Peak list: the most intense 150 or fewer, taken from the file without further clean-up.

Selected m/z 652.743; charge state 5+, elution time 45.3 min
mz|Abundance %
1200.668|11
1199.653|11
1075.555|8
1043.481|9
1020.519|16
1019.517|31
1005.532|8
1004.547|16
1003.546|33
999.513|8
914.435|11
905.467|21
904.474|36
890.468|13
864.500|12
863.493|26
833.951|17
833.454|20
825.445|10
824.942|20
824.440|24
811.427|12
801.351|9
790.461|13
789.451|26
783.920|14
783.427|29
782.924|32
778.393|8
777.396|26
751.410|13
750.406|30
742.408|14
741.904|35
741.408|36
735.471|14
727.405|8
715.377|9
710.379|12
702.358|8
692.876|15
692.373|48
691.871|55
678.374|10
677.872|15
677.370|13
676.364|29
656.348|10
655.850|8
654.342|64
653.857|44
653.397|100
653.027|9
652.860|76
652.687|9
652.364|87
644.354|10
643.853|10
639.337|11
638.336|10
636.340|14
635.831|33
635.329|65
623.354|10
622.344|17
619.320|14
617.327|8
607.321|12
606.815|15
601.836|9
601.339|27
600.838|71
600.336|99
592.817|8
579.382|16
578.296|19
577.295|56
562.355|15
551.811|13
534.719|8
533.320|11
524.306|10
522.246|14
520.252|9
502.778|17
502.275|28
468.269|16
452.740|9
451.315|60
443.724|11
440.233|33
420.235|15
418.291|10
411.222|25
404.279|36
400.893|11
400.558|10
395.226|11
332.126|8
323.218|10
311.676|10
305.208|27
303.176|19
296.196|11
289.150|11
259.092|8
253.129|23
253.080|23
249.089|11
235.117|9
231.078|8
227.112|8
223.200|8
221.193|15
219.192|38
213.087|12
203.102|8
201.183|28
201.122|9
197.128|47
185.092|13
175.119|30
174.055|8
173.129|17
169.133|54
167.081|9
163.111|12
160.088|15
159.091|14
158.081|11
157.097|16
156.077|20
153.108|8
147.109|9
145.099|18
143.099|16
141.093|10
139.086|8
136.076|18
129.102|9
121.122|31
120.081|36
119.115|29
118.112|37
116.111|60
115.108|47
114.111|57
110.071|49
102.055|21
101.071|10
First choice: (itraq8)-VW(diox)QIPDHGLVTTM(ox)TEPVVDLVHHQR 0.90
PTMs: an iTRAQ 8-plex tag on the N-terminus, dioxidation on W2 and oxidation on M13; Bonds covered: 20 of 24; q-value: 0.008; Source protein: Coronin (C7M84_011876, A0A423T0V7); Position in protein: 111-135; Organism: Penaeus vannamei; Residues whose order the peaks leave open: P5-D6, T11-M13, T14-E15
Peak identities: 175.119 -> y1+ | 303.176 -> y2+ | 440.233 -> y3+ | 577.295 -> y4+ | 289.150 -> y4++ | 676.364 -> y5+ | 789.451 -> y6+ | 395.226 -> y6++ | 904.474 -> y7+ | 452.740 -> y7++ | 1003.546 -> y8+ | 502.275 -> y8++ | 551.811 -> y9++ | 1199.653 -> y10+ | 600.336 -> y10++ | 400.558 -> y10+++ | 715.377 -> y12++ | 404.279 -> b1+ | 622.344 -> b2+ | 750.406 -> b3+ | 863.493 -> b4+ | 1075.555 -> b6+ | 606.815 -> b7++ | 635.329 -> b8++ | 691.871 -> b9++ | 741.408 -> b10++ | 655.850 -> y11-H2O++ | 656.348 -> y11-NH3++ | 782.924 -> b11-H2O++ | 833.454 -> b12-H2O++ | 169.133 -> int PV-CO | 173.129 -> int VT-CO | 185.092 -> int PD-CO | 197.128 -> int PV | 201.122 -> int VT | 203.102 -> int TT | 213.087 -> int PD | 231.078 -> int TM(ox)-H2O | 249.089 -> int TM(ox) | 296.196 -> int PVV | 411.222 -> int PVVD | 520.252 -> int PDHGL | 524.306 -> int PVVDL | 619.320 -> int PDHGLV | 101.071 -> Q immonium | 102.055 -> E immonium | 110.071 -> H immonium | 159.091 -> W immonium | 114.111 -> tag reporter | 115.108 -> tag reporter | 116.111 -> tag reporter | 118.112 -> tag reporter | 119.115 -> tag reporter | 121.122 -> tag reporter | 400.893 -> y10+++ iso1 | 502.778 -> y8++ iso1 | 578.296 -> y4+ iso1 | 600.838 -> y10++ iso1 | 601.339 -> y10++ iso2 | 601.836 -> y10++ iso3 | 607.321 -> b7++ iso1 | 635.831 -> b8++ iso1 | 677.370 -> y5+ iso1 | 678.374 -> y5+ iso2 | 692.373 -> b9++ iso1 | 692.876 -> b9++ iso2 | 741.904 -> b10++ iso1 | 742.408 -> b10++ iso2 | 751.410 -> b3+ iso1 | 783.427 -> b11-H2O++ iso1 | 790.461 -> y6+ iso1 | 833.951 -> b12-H2O++ iso1 | 864.500 -> b4+ iso1 | 1004.547 -> y8+ iso1

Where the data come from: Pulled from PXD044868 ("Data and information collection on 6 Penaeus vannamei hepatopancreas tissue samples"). Material from Penaeus vannamei was analysed. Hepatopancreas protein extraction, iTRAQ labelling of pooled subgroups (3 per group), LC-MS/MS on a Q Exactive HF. Conditions of this sample: material: hepatopancreas; treatment: white spot syndrome virus infection; time: 12 h post infection. The digest was prepared with trypsin. The data come from Q Exactive HF.